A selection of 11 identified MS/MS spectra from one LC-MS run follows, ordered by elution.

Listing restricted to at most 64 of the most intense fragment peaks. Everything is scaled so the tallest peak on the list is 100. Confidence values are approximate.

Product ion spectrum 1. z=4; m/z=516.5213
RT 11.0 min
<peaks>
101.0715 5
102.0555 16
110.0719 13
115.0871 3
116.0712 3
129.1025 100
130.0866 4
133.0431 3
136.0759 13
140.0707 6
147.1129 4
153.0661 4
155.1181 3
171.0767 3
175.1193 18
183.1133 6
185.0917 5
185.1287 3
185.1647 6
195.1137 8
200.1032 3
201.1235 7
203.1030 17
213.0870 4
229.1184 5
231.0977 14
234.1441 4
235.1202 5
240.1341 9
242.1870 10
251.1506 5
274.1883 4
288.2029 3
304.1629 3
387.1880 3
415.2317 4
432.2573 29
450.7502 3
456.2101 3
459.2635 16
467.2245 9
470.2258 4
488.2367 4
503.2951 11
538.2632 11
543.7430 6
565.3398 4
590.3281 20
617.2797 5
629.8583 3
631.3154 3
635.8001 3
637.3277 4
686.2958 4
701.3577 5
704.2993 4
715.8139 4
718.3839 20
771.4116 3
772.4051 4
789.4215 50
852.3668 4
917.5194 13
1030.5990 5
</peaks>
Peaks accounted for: 101.0715 (imm. Q), 102.0555 (imm. E), 175.1193 (y1), 183.1133 (int TV-H2O), 200.1032 (int AQ), 201.1235 (int TV), 203.1030 (a2), 213.0870 (b2-H2O), 229.1184 (int EV), 231.0977 (b2), 242.1870 (int LK), 274.1883 (y2), 387.1880 (int EKE), 415.2317 (y4-NH3), 432.2573 (y4), 450.7502 (y9-NH3++), 459.2635 (y9++), 470.2258 (b4-H2O), 488.2367 (b4), 503.2951 (y5), 565.3398 (y11++), 590.3281 (y6), 617.2797 (b5), 629.8583 (y12++), 686.2958 (b6-H2O), 701.3577 (y7-NH3), 718.3839 (y7), 771.4116 (y8-H2O), 789.4215 (y8), 917.5194 (y9), 1030.5990 (y10)
Candidate: TEKEESTEVLKAQSAGTVR (prob. 99%)
Share of listed intensity explained: 54%

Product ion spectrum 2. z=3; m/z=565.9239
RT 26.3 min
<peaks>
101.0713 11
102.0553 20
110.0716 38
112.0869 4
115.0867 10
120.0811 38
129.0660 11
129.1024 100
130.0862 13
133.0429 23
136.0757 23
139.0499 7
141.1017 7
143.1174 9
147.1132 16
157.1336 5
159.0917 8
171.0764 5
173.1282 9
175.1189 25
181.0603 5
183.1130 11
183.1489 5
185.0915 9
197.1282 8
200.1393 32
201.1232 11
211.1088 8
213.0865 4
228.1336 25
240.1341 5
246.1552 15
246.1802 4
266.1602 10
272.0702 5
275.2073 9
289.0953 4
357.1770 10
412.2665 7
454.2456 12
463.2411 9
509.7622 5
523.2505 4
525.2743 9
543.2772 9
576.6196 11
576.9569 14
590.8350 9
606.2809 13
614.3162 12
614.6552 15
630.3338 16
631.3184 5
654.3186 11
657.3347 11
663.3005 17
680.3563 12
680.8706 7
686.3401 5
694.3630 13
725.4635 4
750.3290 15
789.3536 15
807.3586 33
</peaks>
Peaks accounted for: 102.0553 (imm. E), 112.0869 (imm. R-NH3), 133.0429 (imm. C(cam)), 175.1189 (y1), 200.1393 (a2), 211.1088 (b2-NH3), 228.1336 (b2), 246.1552 (y2), 357.1770 (b3), 525.2743 (b5-H2O), 543.2772 (b5), 606.2809 (y6), 663.3005 (y7), 750.3290 (y8), 789.3536 (y9-H2O), 807.3586 (y9)
Candidate: NLEVSSC(cam)VGSGGSSEAR (prob. 99%)
Share of listed intensity explained: 32%

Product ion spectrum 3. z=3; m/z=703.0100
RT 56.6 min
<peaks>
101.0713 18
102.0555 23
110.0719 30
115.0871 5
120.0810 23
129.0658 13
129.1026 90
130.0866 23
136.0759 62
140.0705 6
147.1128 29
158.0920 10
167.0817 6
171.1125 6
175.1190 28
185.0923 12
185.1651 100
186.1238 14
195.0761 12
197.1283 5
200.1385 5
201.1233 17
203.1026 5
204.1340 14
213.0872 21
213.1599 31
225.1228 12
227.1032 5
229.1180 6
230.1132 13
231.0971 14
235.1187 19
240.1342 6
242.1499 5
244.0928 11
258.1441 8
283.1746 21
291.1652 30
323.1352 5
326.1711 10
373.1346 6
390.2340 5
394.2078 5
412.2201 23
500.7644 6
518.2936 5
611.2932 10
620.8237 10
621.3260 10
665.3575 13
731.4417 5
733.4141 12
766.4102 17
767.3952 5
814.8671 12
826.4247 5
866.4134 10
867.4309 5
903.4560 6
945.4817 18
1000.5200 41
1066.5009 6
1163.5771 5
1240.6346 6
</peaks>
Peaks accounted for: 101.0713 (imm. Q), 102.0555 (imm. E), 110.0719 (imm. H), 120.0810 (imm. F), 129.1026 (y1-H2O), 130.0866 (y1-NH3), 136.0759 (imm. Y), 147.1128 (y1), 185.1651 (a2), 186.1238 (y2-H2O), 201.1233 (int VE-CO), 203.1026 (int ET-CO), 204.1340 (y2), 213.0872 (int ET-H2O), 213.1599 (b2), 229.1180 (int VE), 230.1132 (int TQ), 231.0971 (int ET), 235.1187 (int PH), 244.0928 (int NE), 291.1652 (y3), 373.1346 (int NEE), 390.2340 (y4), 500.7644 (y9++), 518.2936 (y5), 611.2932 (int PHTFQ), 665.3575 (y6), 766.4102 (y7), 903.4560 (y8), 1000.5200 (y9), 1163.5771 (y10)
Candidate: IVETQNEEYPHTFQVSGK isolated at M+1 (prob. 90%)
Share of listed intensity explained: 69%

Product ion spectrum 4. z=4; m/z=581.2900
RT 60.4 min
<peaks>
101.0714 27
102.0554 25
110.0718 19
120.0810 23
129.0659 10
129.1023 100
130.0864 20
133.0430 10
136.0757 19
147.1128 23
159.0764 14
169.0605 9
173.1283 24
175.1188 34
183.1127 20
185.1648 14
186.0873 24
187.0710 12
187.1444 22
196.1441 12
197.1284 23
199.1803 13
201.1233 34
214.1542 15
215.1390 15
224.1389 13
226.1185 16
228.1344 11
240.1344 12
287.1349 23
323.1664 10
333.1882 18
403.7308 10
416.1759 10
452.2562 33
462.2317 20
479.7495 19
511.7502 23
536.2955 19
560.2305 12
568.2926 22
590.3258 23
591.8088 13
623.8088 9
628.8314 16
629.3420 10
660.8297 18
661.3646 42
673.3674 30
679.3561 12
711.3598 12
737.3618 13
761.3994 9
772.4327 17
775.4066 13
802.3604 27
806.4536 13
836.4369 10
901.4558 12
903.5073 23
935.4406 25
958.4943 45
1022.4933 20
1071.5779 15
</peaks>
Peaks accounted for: 101.0714 (imm. Q), 102.0554 (imm. E), 175.1188 (y1), 287.1349 (int TGQ), 333.1882 (y3), 416.1759 (b4), 462.2317 (y4), 479.7495 (y9-CH4SO++), 511.7502 (y9++), 536.2955 (y10-CH4SO++), 560.2305 (b6), 568.2926 (y10++), 590.3258 (y5), 623.8088 (y11-NH3++), 628.8314 (y12-CH4SO++), 660.8297 (y12++), 673.3674 (y6-CH4SO), 679.3561 (y13-CH4SO++), 711.3598 (y13++), 737.3618 (y6), 772.4327 (y7-CH4SO), 802.3604 (b8), 836.4369 (y7), 958.4943 (y9-CH4SO), 1022.4933 (y9), 1071.5779 (y10-CH4SO)
Candidate: GDKDGSLEVTGQLGEVM(ox)KESAR (prob. 90%)
Share of listed intensity explained: 41%

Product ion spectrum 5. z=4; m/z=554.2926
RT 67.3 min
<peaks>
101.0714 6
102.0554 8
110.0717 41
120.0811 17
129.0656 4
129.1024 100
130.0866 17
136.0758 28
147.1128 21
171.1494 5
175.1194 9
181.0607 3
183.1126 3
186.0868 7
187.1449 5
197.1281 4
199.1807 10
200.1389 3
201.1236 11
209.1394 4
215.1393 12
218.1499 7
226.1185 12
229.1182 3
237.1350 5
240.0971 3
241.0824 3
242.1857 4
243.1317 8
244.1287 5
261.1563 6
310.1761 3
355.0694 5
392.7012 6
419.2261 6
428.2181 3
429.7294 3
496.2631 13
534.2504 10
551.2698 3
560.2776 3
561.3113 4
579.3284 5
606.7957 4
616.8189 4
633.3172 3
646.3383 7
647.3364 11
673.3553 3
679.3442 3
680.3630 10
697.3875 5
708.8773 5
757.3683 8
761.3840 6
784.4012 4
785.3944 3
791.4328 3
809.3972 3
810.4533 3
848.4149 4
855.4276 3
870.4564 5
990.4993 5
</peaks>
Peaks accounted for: 102.0554 (imm. E), 110.0717 (imm. H), 129.1024 (b2++), 130.0866 (y1-NH3), 147.1128 (y1), 186.0868 (int AN), 201.1236 (int DL-CO), 215.1393 (int LE-CO), 229.1182 (int DL), 242.1857 (int KL), 243.1317 (int LE), 244.1287 (y2-NH3), 261.1563 (y2), 392.7012 (y7++), 419.2261 (y4), 428.2181 (y8++), 534.2504 (y5), 606.7957 (y11++), 647.3364 (y6), 680.3630 (b11++), 697.3875 (b6-CH4SO), 761.3840 (b6), 784.4012 (y7), 855.4276 (y8)
Candidate: KKLEM(ox)DLKDLEAHIDSANK (prob. 99%)
Share of listed intensity explained: 57%

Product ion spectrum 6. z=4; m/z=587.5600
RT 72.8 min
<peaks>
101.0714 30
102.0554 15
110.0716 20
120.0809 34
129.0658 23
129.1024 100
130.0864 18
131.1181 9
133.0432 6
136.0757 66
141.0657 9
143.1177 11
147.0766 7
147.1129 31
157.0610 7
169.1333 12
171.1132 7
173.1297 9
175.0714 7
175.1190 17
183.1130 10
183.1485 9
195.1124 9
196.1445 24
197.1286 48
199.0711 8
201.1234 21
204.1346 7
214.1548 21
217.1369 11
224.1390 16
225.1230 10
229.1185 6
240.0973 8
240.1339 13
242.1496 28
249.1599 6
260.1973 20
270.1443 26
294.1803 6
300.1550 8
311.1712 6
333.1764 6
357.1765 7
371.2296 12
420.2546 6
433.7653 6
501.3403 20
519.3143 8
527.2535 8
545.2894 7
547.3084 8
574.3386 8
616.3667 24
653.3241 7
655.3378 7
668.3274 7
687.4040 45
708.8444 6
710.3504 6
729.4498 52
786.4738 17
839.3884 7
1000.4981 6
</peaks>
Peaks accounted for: 101.0714 (a1), 102.0554 (imm. E), 129.1024 (y1-H2O), 130.0864 (y1-NH3), 147.1129 (y1), 214.1548 (a2), 224.1390 (b2-H2O), 225.1230 (b2-NH3), 242.1496 (b2), 260.1973 (y2), 300.1550 (int ADL), 311.1712 (b3-H2O), 357.1765 (int DLQ), 371.2296 (y3-NH3), 501.3403 (y4), 616.3667 (y5), 653.3241 (b11++), 655.3378 (b6-H2O), 687.4040 (y6), 708.8444 (b12-NH3++), 786.4738 (y7)
Candidate: QLSSEKLM(ox)DKEQQVADLQLK (prob. 90%)
Share of listed intensity explained: 43%

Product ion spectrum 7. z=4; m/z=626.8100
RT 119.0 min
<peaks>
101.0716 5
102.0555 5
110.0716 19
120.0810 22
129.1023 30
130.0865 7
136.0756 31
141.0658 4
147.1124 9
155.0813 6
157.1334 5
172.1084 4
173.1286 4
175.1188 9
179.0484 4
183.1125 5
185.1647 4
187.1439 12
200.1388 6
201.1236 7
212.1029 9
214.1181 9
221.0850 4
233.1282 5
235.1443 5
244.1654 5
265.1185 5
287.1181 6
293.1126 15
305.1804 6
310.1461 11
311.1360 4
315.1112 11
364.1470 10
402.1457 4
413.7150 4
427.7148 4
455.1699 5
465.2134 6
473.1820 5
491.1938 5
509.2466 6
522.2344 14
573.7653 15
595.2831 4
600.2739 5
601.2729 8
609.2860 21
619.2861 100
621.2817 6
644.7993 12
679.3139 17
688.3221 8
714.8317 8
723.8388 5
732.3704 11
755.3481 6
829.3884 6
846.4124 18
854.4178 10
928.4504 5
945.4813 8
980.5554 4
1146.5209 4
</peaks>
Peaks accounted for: 102.0555 (imm. E), 110.0716 (imm. H), 129.1023 (y1-H2O), 130.0865 (y1-NH3), 136.0756 (imm. Y), 147.1124 (y1), 155.0813 (int PG), 200.1388 (y2-H2O), 201.1236 (y2-NH3), 214.1181 (int VN), 265.1185 (int YE-CO), 293.1126 (int YE), 305.1804 (y3), 310.1461 (y6++), 315.1112 (int PGC(cam)), 364.1470 (int YEA), 402.1457 (int PGC(cam)S), 427.7148 (b7++), 465.2134 (y4), 473.1820 (int PGC(cam)SA), 509.2466 (b4), 522.2344 (y5), 573.7653 (b9++), 600.2739 (b10-H2O++), 601.2729 (y6-H2O), 609.2860 (b10++), 619.2861 (y6), 644.7993 (b11++), 679.3139 (b12-H2O++), 688.3221 (b12++), 714.8317 (b13-H2O++), 723.8388 (b13++), 732.3704 (y7), 755.3481 (b6), 829.3884 (y8-NH3), 846.4124 (y8), 854.4178 (b7), 928.4504 (y9-NH3), 945.4813 (y9), 1146.5209 (b9)
Candidate: NKHEM(ox)VVYEAASAIVNLPGC(cam)SAK (prob. 99%)
Share of listed intensity explained: 77%

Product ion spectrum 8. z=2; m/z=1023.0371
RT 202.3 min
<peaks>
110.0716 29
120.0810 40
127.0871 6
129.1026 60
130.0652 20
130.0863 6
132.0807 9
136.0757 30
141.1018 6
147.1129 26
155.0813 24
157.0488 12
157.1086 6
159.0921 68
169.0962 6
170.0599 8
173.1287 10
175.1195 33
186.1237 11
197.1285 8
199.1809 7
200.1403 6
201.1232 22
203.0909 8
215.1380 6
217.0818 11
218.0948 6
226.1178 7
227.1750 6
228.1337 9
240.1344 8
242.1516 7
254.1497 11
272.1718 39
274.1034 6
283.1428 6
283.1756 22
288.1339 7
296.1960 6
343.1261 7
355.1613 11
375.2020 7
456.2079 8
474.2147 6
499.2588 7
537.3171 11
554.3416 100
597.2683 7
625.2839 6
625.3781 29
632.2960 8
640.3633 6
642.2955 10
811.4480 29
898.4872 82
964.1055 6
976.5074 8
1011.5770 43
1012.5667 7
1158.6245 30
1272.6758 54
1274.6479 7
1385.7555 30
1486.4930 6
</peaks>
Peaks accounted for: 120.0810 (imm. F), 127.0871 (int PG-CO), 141.1018 (int AP-CO), 155.0813 (int PG), 157.1086 (y1-H2O), 159.0921 (imm. W), 169.0962 (int AP), 173.1287 (int SI-CO), 175.1195 (y1), 186.1237 (int GK), 199.1809 (int II-CO), 200.1403 (int IN-CO), 201.1232 (int SI), 217.0818 (int TD), 226.1178 (int APG), 227.1750 (int II), 228.1337 (int IN), 272.1718 (y2), 274.1034 (int TDG), 283.1756 (int PGK), 288.1339 (b2), 375.2020 (int INF), 537.3171 (y5-NH3), 554.3416 (y5), 625.3781 (y6), 642.2955 (b6-H2O), 811.4480 (y7), 898.4872 (y8), 1011.5770 (y9), 1158.6245 (y10), 1272.6758 (y11), 1385.7555 (y12)
Candidate: WTDGSIINFISWAPGKPR (prob. 99%)
Share of listed intensity explained: 68%

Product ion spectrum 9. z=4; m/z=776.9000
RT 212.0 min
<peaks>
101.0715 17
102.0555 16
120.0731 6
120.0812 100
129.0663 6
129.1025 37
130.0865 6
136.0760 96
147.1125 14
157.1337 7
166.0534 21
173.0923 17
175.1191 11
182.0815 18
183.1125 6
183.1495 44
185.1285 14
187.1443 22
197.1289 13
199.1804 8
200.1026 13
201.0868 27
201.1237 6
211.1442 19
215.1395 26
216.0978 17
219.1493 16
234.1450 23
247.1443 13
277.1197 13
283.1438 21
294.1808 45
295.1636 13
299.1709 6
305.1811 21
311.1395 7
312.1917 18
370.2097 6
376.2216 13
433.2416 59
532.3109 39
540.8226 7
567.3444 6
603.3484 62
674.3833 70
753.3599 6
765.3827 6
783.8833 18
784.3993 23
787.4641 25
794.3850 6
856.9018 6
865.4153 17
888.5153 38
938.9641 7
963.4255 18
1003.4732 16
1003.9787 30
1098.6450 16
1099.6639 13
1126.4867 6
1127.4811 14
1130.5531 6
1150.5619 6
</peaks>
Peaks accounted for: 101.0715 (imm. Q), 102.0555 (imm. E), 120.0812 (imm. F), 129.0663 (int GA), 129.1025 (y1-H2O), 130.0865 (y1-NH3), 136.0760 (imm. Y), 147.1125 (y1), 157.1337 (int LA-CO), 173.0923 (a2), 183.1495 (int PL-CO), 185.1285 (int LA), 187.1443 (int LT-CO), 197.1289 (int LT-H2O), 200.1026 (int AQ), 201.0868 (b2), 211.1442 (int PL), 215.1395 (int LT), 216.0978 (int SQ), 234.1450 (y2), 277.1197 (int FE), 283.1438 (int YF-CO), 294.1808 (int PLT-H2O), 299.1709 (int QLG), 305.1811 (y3), 311.1395 (int YF), 312.1917 (int PLT), 376.2216 (y4), 433.2416 (y5), 532.3109 (y6), 540.8226 (y12-H2O++), 603.3484 (y7), 674.3833 (y8), 783.8833 (b15++), 787.4641 (y9), 794.3850 (b8), 856.9018 (b16-NH3++), 865.4153 (b16++), 888.5153 (y10), 938.9641 (b17++), 1003.4732 (b18++), 1003.9787 (b18++ 13C), 1098.6450 (y12), 1150.5619 (b21-NH3++)
Candidate: AEASQLGHKVSQMAQYFEPLTLAAVGAASK isolated at M+1 (prob. 90%)
Share of listed intensity explained: 83%

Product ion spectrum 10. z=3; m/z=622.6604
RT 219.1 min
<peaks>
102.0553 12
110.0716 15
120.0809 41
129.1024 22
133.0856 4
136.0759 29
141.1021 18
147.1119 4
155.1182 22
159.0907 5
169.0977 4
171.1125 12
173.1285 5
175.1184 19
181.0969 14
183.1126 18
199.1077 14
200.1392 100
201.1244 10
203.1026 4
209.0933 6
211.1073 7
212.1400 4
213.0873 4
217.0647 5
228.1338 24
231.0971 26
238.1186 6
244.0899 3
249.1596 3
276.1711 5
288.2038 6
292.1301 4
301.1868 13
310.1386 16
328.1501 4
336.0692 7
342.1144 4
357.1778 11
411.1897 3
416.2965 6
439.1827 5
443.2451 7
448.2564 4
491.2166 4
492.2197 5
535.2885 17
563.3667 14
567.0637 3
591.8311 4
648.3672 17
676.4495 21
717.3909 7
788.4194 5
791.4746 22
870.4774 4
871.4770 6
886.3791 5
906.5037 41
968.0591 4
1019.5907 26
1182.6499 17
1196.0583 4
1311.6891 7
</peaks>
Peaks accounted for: 102.0553 (imm. E), 120.0809 (imm. F), 136.0759 (imm. Y), 171.1125 (int PT-CO), 175.1184 (y1), 181.0969 (int PT-H2O), 199.1077 (int PT), 200.1392 (a2), 203.1026 (int TE-CO), 211.1073 (b2-NH3), 213.0873 (int TE-H2O), 228.1338 (b2), 231.0971 (int TE), 276.1711 (int FK), 288.2038 (y2), 310.1386 (int EPT-H2O), 328.1501 (int EPT), 357.1778 (b3), 416.2965 (y3), 491.2166 (int PTEY), 563.3667 (y4), 591.8311 (y9++), 676.4495 (y5), 791.4746 (y6), 906.5037 (y7), 1019.5907 (y8), 1182.6499 (y9), 1311.6891 (y10)
Candidate: NIEPTEYIDDLFKLR (prob. 99%)
Share of listed intensity explained: 65%

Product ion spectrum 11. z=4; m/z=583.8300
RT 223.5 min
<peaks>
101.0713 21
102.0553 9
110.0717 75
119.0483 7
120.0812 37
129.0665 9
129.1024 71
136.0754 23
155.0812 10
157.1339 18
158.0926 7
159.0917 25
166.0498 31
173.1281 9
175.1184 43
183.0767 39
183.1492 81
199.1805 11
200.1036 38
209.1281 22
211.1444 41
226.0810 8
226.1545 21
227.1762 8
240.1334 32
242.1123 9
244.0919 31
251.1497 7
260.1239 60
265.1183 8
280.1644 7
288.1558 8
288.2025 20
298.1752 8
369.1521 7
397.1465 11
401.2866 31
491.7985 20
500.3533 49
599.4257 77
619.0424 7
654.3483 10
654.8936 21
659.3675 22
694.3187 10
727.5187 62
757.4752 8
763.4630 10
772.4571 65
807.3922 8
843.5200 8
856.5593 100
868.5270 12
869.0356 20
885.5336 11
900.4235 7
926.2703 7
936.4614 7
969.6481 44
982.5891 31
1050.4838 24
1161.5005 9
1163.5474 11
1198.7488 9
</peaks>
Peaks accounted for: 101.0713 (imm. Q), 102.0553 (imm. E), 110.0717 (imm. H), 158.0926 (y1-NH3), 175.1184 (y1), 183.0767 (b2-NH3), 200.1036 (b2), 280.1644 (int PLS-H2O), 288.2025 (y2), 298.1752 (int PLS), 397.1465 (int DGSH), 401.2866 (y3), 500.3533 (y4), 599.4257 (y5), 654.3483 (int PLSLQD), 654.8936 (y11-NH3++), 727.5187 (y6), 763.4630 (y13++), 856.5593 (y7), 868.5270 (y15++), 869.0356 (y15++ 13C), 969.6481 (y8)
Candidate: AQDGSHPLSLQDLIEKVVILR isolated at M+1 (prob. 85%); alternatively AQDGSHPLSLQ(deam)DLIEKVVILR (prob. 5%)
Share of listed intensity explained: 45%

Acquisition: The specimen is from Homo sapiens. Sample details: material: primary fibroblasts; treatment: interleukin 1-beta; extract: cytoplasmic fraction; method: Q Exactive, data-dependent, label-free. Proteins were subjected to digestion with trypsin. The experiment used HCD for fragmentation.